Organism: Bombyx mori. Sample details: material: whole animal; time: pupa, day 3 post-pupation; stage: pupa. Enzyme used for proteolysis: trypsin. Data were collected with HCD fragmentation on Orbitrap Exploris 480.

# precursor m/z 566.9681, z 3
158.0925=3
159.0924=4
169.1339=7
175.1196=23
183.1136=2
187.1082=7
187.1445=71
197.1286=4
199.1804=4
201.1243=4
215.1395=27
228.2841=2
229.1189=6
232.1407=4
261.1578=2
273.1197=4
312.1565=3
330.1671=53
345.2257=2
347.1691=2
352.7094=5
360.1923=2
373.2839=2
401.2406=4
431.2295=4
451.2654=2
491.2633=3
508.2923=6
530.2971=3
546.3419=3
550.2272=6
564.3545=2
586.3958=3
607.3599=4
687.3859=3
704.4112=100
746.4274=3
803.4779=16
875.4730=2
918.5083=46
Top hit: LIHSIMEEC[Carbamidomethyl]GGVLIK, 0.90
Mods: carbamidomethylation on C9 | Molecular formula: C74H127N19O22S2 | Monoisotopic mass: 1697.8844 Da | Precursor mass error: -1.2 ppm | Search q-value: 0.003 | Organism: Bombyx mori | Observed mass: 1697.882 Da
What each peak is:
158.0925=3 unassigned
159.0924=4 unassigned
169.1339=7 unassigned
175.1196=23 unassigned
183.1136=2 unassigned
187.1082=7 unassigned
187.1445=71 y_3++
197.1286=4 unassigned
199.1804=4 a_2+
201.1243=4 unassigned
215.1395=27 unassigned
228.2841=2 unassigned
229.1189=6 unassigned
232.1407=4 unassigned
261.1578=2 unassigned
273.1197=4 unassigned
312.1565=3 unassigned
330.1671=53 unassigned
345.2257=2 unassigned
347.1691=2 unassigned
352.7094=5 unassigned
360.1923=2 unassigned
373.2839=2 y_3+
401.2406=4 unassigned
431.2295=4 unassigned
451.2654=2 b_4+
491.2633=3 unassigned
508.2923=6 unassigned
530.2971=3 unassigned
546.3419=3 b_5-H2O+
550.2272=6 unassigned
564.3545=2 b_5+
586.3958=3 y_6+
607.3599=4 unassigned
687.3859=3 unassigned
704.4112=100 unassigned
746.4274=3 y_7+
803.4779=16 unassigned
875.4730=2 y_8+
918.5083=46 unassigned
Apparently also in the isolation window: TLDVPVYAVR, 2+, precursor 566.82. Ions: 175.1196 y_1+; 215.1395 b_2+; 330.1671 b_3+; 345.2257 y_3+; 508.2923 y_4+; 607.3599 y_5+; 704.4112 y_6+; 803.4779 y_7+; 918.5083 y_8+